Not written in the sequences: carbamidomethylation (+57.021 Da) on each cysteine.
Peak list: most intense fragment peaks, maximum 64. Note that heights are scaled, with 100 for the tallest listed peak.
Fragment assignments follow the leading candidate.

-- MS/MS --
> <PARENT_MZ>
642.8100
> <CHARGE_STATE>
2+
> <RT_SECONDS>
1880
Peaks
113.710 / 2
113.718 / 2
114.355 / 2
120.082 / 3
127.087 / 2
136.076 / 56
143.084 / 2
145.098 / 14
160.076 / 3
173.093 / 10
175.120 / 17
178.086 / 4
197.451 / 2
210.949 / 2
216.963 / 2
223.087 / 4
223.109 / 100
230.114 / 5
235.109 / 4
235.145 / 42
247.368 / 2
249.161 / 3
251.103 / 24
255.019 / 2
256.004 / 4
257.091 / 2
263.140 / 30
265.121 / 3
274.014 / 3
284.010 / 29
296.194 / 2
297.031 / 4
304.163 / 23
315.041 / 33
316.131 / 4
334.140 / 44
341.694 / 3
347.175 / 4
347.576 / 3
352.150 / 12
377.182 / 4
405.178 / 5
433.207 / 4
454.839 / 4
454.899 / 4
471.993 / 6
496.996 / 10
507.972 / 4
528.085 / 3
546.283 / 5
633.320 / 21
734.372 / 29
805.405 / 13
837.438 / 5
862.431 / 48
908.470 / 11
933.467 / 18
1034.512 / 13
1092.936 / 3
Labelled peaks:
175.120 y1 +R
304.163 y2 +E
433.207 y3 +Q[Deamidated]
546.283 y4 +L
633.320 y5 +S
734.372 y6 +T
805.405 y7 +A
862.431 y8 +G
933.467 y9 +A
1034.512 y10 +T
251.103 b2 +SY
352.150 b3 +T
334.140 b3-H2O
405.178 b4-H2O
223.109 a2
145.098 int(TA-CO)
173.093 int(TA)
230.114 int(TAG)
265.121 int(YT)
136.076 Imm-Y
Best candidate: SYTAGATSLQ[Deamidated]ER
Posterior probability: 99%
Modified residues: deamidation on Q10 | Elemental formula: C53H85N15O22 | Bonds covered: 10 of 11 | Taxon: Homo sapiens | Observed mass: 1283.605 Da

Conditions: Species sampled: Homo sapiens. Proteolysis: trypsin. How were the ions fragmented? By HCD.